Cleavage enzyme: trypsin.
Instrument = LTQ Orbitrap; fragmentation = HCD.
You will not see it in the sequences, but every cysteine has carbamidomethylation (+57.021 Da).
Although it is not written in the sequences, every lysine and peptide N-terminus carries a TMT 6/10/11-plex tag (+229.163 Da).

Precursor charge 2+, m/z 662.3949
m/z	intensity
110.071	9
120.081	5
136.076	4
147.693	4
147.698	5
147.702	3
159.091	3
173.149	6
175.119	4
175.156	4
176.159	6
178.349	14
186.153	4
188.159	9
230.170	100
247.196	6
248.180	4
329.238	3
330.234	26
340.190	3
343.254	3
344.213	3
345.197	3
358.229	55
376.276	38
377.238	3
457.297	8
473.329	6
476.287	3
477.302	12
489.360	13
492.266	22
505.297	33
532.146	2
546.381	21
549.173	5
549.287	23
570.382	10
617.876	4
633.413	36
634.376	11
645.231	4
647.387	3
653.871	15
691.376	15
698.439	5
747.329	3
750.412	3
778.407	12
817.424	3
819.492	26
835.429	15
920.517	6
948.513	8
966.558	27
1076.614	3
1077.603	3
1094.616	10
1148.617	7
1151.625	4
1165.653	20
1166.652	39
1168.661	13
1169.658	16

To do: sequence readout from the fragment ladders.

For precursor m/z 662.3949 and charge 2+: neutral mass 1322.775 Da.

y-ion ladder, read starting at the C-terminus, from H2O plus a proton (19.018):
y1 376.276: +357.258 = K(+229.16)
y2 489.360: +113.084 = L/I
y3 546.381: +57.021 = G
y4 633.413: +87.032 = S
y5 819.492: +186.079 = W
y6 966.558: +147.066 = F
Whole peptide (MH+) minus the last y ion: 357.22 = Q with the terminal +229.16

The b-ion series, read from the N-terminus, with a start of 1.007 (one proton):
b1 358.229: +357.222 = Q with the terminal +229.16
b2 505.297: +147.068 = F
b3 691.376: +186.079 = W
b4 778.407: +87.031 = S
b5 835.429: +57.022 = G
b6 948.513: +113.084 = L/I
MH+ less water exceeds the last b ion by 357.26, corresponding to K(+229.16)

The sequence assigned to this spectrum is QFWSGLK, and its computed mass is 1322.775 Da. The mass differences alone cannot distinguish L from I.

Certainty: almost certain
Peaks accounted for: 376.276 [y_1] | 489.360 [y_2] | 546.381 [y_3] | 633.413 [y_4] | 819.492 [y_5] | 966.558 [y_6] | 358.229 [b_1] | 505.297 [b_2] | 691.376 [b_3] | 778.407 [b_4] | 835.429 [b_5] | 948.513 [b_6] | 817.424 [b_5-H2O] | 330.234 [a_1] | 477.302 [a_2] | 750.412 [a_4] | 920.517 [a_6] | 120.081 [imm. F] | 159.091 [imm. W] | 230.170 [whole tag]